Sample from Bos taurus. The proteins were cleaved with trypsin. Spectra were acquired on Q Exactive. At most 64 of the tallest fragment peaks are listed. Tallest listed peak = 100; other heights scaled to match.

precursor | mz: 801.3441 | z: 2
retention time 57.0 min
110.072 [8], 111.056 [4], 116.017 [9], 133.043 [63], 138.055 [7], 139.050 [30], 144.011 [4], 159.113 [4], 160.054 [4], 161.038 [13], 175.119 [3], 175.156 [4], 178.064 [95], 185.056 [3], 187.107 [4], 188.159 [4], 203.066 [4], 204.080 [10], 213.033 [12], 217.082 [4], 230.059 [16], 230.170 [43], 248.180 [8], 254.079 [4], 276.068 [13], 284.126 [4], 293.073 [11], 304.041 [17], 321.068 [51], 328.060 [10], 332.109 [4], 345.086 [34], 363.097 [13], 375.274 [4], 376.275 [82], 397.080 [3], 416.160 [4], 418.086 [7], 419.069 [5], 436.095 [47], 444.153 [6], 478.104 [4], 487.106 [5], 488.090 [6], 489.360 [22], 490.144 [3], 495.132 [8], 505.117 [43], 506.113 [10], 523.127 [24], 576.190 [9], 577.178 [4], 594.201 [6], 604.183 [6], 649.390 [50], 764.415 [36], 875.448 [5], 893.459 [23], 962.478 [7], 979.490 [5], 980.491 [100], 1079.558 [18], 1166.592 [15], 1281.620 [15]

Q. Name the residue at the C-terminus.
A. Lysine, K.

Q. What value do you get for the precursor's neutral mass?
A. The expression (m/z − 1.00728) × 2 evaluates to 1600.674 Da.

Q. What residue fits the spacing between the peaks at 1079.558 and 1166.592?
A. The step is 87.034; serine (S) has residue mass 87.032 and matches it.

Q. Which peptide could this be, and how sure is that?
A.
  C[Carbamidomethyl]C[Carbamidomethyl]DSVSEDC[Carbamidomethyl]IK[TMT6plex], 99%

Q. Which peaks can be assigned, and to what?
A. 133.043: a1 | 159.113: internal SV-CO | 185.056: internal DS-H2O | 187.107: internal SV | 203.066: internal DS | 217.082: internal SE | 230.170: cleaved tag | 293.073: a2 | 321.068: b2 | 332.109: internal SED | 345.086: internal C[Carbamidomethyl]DS-H2O | 363.097: internal C[Carbamidomethyl]DS | 376.275: y1 | 418.086: b3-H2O | 436.095: b3 | 489.360: y2 | 495.132: a4 | 505.117: b4-H2O | 523.127: b4 | 604.183: b5-H2O | 649.390: y3 | 764.415: y4 | 875.448: y5-H2O | 893.459: y5 | 962.478: y6-H2O | 980.491: y6 | 1079.558: y7 | 1166.592: y8 | 1281.620: y9

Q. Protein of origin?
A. Vitamin D-binding protein (GC, Q3MHN5), residues 265 to 275 (shared; other genes: 1).

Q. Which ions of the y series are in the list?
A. y1, y2, y3, y4, y5, y6, y7, y8 and y9.

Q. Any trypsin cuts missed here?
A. No missed sites.